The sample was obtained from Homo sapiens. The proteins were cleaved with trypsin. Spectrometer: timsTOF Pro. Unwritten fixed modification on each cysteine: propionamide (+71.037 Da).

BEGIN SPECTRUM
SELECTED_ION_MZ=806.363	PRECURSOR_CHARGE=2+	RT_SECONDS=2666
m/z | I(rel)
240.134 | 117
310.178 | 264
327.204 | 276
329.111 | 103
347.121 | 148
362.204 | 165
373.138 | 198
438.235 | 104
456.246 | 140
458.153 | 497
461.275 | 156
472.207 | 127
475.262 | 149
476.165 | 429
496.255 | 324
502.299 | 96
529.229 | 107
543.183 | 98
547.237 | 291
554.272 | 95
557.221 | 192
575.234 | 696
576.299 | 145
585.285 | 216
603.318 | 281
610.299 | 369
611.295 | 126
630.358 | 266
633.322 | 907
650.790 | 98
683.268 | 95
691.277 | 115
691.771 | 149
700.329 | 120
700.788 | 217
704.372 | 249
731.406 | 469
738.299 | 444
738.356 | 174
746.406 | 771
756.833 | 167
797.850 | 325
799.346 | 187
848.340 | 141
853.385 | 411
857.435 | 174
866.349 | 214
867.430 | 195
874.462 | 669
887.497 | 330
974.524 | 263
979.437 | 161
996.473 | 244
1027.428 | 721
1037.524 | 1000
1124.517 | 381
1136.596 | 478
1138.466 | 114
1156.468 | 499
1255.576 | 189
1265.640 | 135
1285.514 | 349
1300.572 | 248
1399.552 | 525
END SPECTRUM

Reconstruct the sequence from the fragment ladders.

For the precursor at m/z 806.363 in charge state 2+, the neutral mass is 1610.711 Da.

For the y series, read from the C-terminus and start from water plus a proton (19.018):
y2 310.178: +291.160 = a gap, perhaps K + Y
y3 496.255: +186.077 = W
y4 610.299: +114.044 = N
y5 738.356: +128.057 = Q
y6 853.385: +115.029 = D
y7 1027.428: +174.043 = C(+71.04)
y8 1156.468: +129.040 = E
y9 1285.514: +129.046 = E
y10 1399.552: +114.038 = N
The gap from the last y ion to the whole peptide (MH+) is 212.17, which corresponds to a gap, perhaps L/I + V

Here is the b series, read from the N-terminus and starting from a proton (1.007):
b? 327.204: +326.197 = a stretch of undetermined residues
b? 456.246: +129.042 = E
b? 585.285: +129.039 = E

Together the steps give {212.17}NEECDQNW{291.160}, with each open stretch written as its mass.

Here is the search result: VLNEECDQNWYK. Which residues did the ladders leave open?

Gap 212.17 -> VL (212.152)
Gap 291.160 -> YK (291.158)
Total: 1610.704 Da calculated, 1610.711 Da from the precursor.

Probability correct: 99%
Fragment annotation:
310.18,y2
327.20,b3
373.14,internal NEE
438.24,b4-H2O
456.25,b4
496.26,y3
585.29,b5
610.30,y4
691.28,y10-H2O++
691.77,y10-NH3++
738.36,y5
756.83,y11++
797.85,precursor-NH3++
853.39,y6
1027.43,y7
1138.47,y8-H2O
1156.47,y8
1285.51,y9
1399.55,y10
Likely also present: SGDSEVYQLGDVSQK (2+), giving b4 347.12, y3 362.20, y4 461.28, b5 476.17, b6 575.23, y5 576.30, y6 633.32, b7 738.30, y7 746.41, b8 866.35, y8 874.46, b9 979.44, y9 1037.52, y10 1136.60, y11 1265.64